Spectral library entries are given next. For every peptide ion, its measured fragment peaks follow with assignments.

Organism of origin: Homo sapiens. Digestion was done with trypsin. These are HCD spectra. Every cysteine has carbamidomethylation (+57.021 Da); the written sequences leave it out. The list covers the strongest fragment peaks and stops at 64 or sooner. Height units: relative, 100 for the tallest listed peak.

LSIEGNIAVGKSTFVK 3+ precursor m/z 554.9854
120.081 : 44 [imm F]
129.102 : 29 [y1-H2O]
130.086 : 16 [y1-NH3]
136.075 : 9
143.117 : 36 [int(AV-CO)]
147.112 : 35 [y1]
155.117 : 12
171.112 : 9 [int(AV)]
173.128 : 100 [a2]
175.118 : 10
183.112 : 7 [b2-H2O]
200.138 : 40 [int(NI-CO)]
201.123 : 74 [b2]
215.137 : 17 [int(IE-CO)]
228.133 : 29 [int(NI)]
243.134 : 12 [int(IE)]
244.164 : 26
246.181 : 7 [y2]
283.102 : 13 [int(EGN-H2O)]
284.007 : 9
296.196 : 15 [b3-H2O]
301.113 : 35 [int(EGN)]
326.207 : 13
328.998 : 9
332.947 : 12
337.173 : 11
350.980 : 30
352.980 : 9
356.191 : 8 [int(GNIA)]
368.193 : 9
372.692 : 16
410.230 : 8
414.197 : 13 [int(IEGN)]
434.921 : 8
466.193 : 8
482.241 : 61
488.277 : 9 [y14(3+)]
494.947 : 12
503.249 : 7
525.322 : 8 [y10(2+)]
581.327 : 13 [y5]
582.336 : 15 [y11(2+)]
610.850 : 95 [y12(2+)]
620.340 : 10
658.314 : 37
666.368 : 16 [y13-H2O(2+)]
675.375 : 75 [y13(2+)]
702.365 : 9
719.405 : 29
731.910 : 43 [y14(2+)]
732.420 : 49
766.444 : 95 [y7]
767.438 : 43
768.346 : 35
775.429 : 43 [y15(2+)]
775.928 : 81 [y15(2+)+i]
806.378 : 10
815.399 : 10
865.504 : 39 [y8]
866.529 : 20
881.435 : 48
936.552 : 94 [y9]
939.493 : 37
1300.797 : 8
Assignment confidence: 99%

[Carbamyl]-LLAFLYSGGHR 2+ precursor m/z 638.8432
120.081 : 17 [imm F]
123.080 : 13
129.102 : 23 [a1]
139.075 : 5
155.107 : 7
157.085 : 3
157.097 : 40 [b1]
169.086 : 11
175.119 : 12 [y1]
185.129 : 5 [int(LA)]
199.180 : 13
207.113 : 28
219.112 : 7 [int(AF)]
227.175 : 12
233.164 : 6 [int(FL-CO)]
235.108 : 37
242.186 : 5 [a2]
260.196 : 5
261.159 : 6 [int(FL)]
267.159 : 3
270.181 : 87 [b2]
283.140 : 9
293.135 : 8
295.150 : 5 [y2-NH3]
298.212 : 6
303.169 : 5
332.196 : 11 [int(LAF)]
341.218 : 86 [b3]
348.191 : 35
351.177 : 11
367.170 : 9
369.193 : 5
395.203 : 7 [y7(2+)]
426.221 : 15 [y4]
430.208 : 8
443.268 : 5
461.273 : 5
468.736 : 7 [y8(2+)]
474.326 : 5
488.286 : 18 [b4]
513.253 : 37 [y5]
557.327 : 7
561.362 : 7
570.360 : 9
632.397 : 13
643.387 : 9
676.315 : 100 [y6]
703.435 : 35
713.327 : 5
717.426 : 9
772.376 : 5 [y7-NH3]
789.398 : 83 [y7]
816.517 : 42
830.509 : 7
919.448 : 4 [y8-NH3]
928.560 : 6
929.603 : 27
936.468 : 95 [y8]
990.496 : 4
999.594 : 11
1007.504 : 74 [y9]
1042.700 : 10
1043.690 : 8
1120.588 : 16 [y10]
Assignment confidence: 99%

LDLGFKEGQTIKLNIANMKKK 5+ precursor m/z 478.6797
120.081 : 18 [imm F]
129.103 : 100 [y1-H2O]
130.086 : 8 [y1-NH3]
138.092 : 5
147.113 : 10 [y1]
156.103 : 4
157.134 : 7
171.150 : 6
177.103 : 11
183.113 : 39
186.088 : 6 [int(GQ)]
200.140 : 5 [int(LN-CO)]
201.124 : 95 [a2]
228.135 : 8 [int(LN)]
229.119 : 32 [b2]
257.198 : 14 [y2-H2O]
260.143 : 6 [int(MK)]
275.209 : 11 [y2]
276.171 : 5 [int(FK)]
286.140 : 7 [int(DLG)]
403.304 : 5 [y3]
469.315 : 6 [int(IKLN)]
502.282 : 4 [int(NMKK)]
508.550 : 5
508.794 : 4
530.325 : 8 [y9(2+)]
534.346 : 9 [y4]
536.567 : 4
536.817 : 6
567.331 : 4
570.078 : 5
594.367 : 8 [y10(2+)]
608.842 : 6
609.342 : 7
609.698 : 7
615.703 : 8
631.364 : 8 [y5-NH3]
648.388 : 26 [y5]
651.396 : 5
657.363 : 6 [b6-NH3]
665.380 : 11
672.722 : 5
677.726 : 4
683.400 : 5 [y18(3+)]
683.732 : 14
701.418 : 6
702.412 : 6
719.424 : 14 [y6]
721.922 : 4
722.422 : 5 [b13(2+)]
722.898 : 5
757.395 : 10
760.397 : 4
785.449 : 5
793.978 : 5 [y14(2+)]
794.470 : 5
843.437 : 4 [b8-NH3]
849.488 : 5 [y15-H2O(2+)]
858.496 : 5 [y15(2+)]
861.453 : 5
913.532 : 6 [y16-H2O(2+)]
946.544 : 8 [y8]
974.525 : 3
1059.639 : 5 [y9]
Assignment confidence: 99%